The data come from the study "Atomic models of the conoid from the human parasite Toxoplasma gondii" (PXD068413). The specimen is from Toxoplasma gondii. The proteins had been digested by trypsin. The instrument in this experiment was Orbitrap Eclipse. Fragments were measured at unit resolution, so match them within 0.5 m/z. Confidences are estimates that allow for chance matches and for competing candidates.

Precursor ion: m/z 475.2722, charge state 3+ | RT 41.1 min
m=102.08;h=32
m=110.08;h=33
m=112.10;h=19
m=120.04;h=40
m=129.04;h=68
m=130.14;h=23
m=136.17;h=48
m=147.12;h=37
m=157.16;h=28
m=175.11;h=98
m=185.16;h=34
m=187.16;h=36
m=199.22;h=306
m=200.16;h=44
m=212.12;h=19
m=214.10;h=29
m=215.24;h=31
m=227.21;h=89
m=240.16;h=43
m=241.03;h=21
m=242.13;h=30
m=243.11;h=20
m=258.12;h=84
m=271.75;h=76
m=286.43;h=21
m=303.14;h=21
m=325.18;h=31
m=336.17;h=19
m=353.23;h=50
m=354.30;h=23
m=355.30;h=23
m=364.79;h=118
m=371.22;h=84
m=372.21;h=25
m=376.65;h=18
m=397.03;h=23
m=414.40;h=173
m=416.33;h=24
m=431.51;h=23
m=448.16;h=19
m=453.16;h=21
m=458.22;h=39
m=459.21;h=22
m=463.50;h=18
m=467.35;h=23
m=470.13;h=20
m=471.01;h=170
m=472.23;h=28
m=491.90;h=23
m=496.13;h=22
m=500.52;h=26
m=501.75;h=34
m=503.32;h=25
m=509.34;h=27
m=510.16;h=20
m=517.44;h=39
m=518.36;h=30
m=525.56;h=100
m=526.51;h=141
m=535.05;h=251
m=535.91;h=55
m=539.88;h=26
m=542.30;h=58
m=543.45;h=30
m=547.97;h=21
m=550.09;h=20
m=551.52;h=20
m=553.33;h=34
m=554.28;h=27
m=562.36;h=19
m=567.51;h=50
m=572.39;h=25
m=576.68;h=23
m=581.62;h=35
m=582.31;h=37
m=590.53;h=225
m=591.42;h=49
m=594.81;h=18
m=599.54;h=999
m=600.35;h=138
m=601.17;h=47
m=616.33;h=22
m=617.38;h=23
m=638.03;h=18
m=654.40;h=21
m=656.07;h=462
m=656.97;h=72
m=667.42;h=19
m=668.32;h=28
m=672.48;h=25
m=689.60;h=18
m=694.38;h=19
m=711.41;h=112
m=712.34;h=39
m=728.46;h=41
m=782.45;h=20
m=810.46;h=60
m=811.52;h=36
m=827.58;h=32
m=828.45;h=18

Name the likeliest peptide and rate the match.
{"LLEQIVGEPNRR": "confident"}

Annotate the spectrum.
175.11 -> y1; 199.22 -> a2; 227.21 -> b2; 364.79 -> y6++; 414.40 -> y7++; 471.01 -> y8++; 535.05 -> y9++; 542.30 -> y4; 590.53 -> y10-H2O++; 599.54 -> y10++; 656.07 -> y11++; 711.41 -> y6-NH3; 712.34 -> y6-NH3 13C; 728.46 -> y6; 827.58 -> y7; 828.45 -> y7 13C

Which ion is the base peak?
The ion observed at m/z 599.54 is y10++. It represents the last 10 residues (EQIVGEPNRR), charge 2+.